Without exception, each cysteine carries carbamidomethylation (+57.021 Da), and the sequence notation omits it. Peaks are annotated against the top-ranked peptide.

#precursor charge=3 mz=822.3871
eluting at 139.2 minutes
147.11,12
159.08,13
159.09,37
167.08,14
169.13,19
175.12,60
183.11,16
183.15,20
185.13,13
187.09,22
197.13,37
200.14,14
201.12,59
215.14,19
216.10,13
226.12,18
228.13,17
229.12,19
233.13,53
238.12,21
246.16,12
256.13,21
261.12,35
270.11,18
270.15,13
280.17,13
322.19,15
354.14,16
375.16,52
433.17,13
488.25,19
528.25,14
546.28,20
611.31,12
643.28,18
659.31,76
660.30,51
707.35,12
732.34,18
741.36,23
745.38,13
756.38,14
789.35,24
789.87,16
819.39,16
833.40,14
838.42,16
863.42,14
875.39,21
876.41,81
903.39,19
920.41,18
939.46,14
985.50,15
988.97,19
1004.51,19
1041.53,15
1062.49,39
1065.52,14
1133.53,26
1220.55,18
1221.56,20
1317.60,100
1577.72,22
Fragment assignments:
175.12 y1
322.19 y2
546.28 y4
732.34 y5
819.39 y6
876.41 y7
1062.49 y8
1133.53 y9
1220.55 y10
1317.60 y11
659.31 y11^2
1577.72 y13
789.35 y13^2
875.39 y15^2
988.97 y17^2
229.12 b2
201.12 a2
159.08 internal-SA
200.14 internal-NI-CO
228.13 internal-NI
233.13 internal-PY-CO
238.12 internal-PSA-H2O
256.13 internal-PSA
261.12 internal-PY
270.11 internal-GDP
375.16 internal-PYN
433.17 internal-GDPY
488.25 internal-LPYN
159.09 imm. W
1221.56 y10 iso1
Potential peptides:
1. DLPYNIGDPYPSAWGSWSHFR [0.90]
Formula: C116H153N29O32; Mass error: +6.4 ppm; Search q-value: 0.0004; Precursor neutral mass: 2464.139 Da

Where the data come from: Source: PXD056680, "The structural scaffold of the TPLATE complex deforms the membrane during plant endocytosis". The analysed material came from Arabidopsis thaliana. Protein digestion was performed with trypsin.